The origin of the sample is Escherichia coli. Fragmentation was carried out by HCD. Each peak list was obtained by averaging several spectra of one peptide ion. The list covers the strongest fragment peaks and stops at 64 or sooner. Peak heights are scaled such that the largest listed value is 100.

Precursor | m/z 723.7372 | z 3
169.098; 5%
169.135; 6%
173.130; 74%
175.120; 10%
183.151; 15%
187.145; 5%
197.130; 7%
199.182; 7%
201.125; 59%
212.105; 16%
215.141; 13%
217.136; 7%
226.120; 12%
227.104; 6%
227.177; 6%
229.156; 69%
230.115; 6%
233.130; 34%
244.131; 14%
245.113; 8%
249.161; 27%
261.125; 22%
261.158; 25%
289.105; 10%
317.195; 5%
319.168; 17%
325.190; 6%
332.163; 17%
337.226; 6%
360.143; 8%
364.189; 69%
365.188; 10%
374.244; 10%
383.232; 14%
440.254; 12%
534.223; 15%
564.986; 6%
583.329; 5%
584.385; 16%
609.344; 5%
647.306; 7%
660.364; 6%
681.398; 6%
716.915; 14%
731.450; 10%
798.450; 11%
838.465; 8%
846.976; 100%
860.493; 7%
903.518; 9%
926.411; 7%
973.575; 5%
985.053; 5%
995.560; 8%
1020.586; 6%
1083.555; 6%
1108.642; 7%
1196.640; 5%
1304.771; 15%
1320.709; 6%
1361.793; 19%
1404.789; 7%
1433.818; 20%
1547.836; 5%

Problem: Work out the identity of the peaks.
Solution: 261.158 y2 +NK; 374.244 y3 +L; 584.385 y5 +PL; 731.450 y6 +F; 995.560 y8 +LE[Cation:Na]; 1108.642 y9 +L; 1304.771 y11 +PV; 1361.793 y12 +G; 681.398 y12 2+; 716.915 y13 2+ +A; 798.450 y14 2+ +Y; 846.976 y15 2+ +P; 903.518 y16 2+ +I; 985.053 y17 2+ +Y; 201.125 b2 +SL; 364.189 b3 +Y; 244.131 y2-NH3; 838.465 y15-NH3 2+; 173.130 a2; 169.135 int PV-CO; 197.130 int PV; 199.182 int LL-CO; 226.120 int AGP; 227.177 int LL; 233.130 int PY-CO; 261.125 int PY; 325.190 int AGPV; 332.163 int PYA; 365.188 b3 M+1

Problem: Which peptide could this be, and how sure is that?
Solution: SLYIPYAGPVLLEFPLLNK + a sodium ion in place of a proton (+21.982 Da) (site open)
Match probability: 99%
Also possible: n/a

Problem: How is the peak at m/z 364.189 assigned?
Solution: The ion b3 gives the peak at m/z 364.189; it corresponds to the first 3 residues (SLY), charge 1+.

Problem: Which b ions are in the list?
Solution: b2 and b3.

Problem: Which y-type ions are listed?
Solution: y2, y3, y5, y6, y8, y9, y11, y12, y13, y14, y15, y16 and y17.

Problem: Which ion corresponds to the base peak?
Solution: m/z 846.976 is labelled y15 2+, which refers to the last 15 residues (PYAGPVLLEFPLLNK), charge 2+.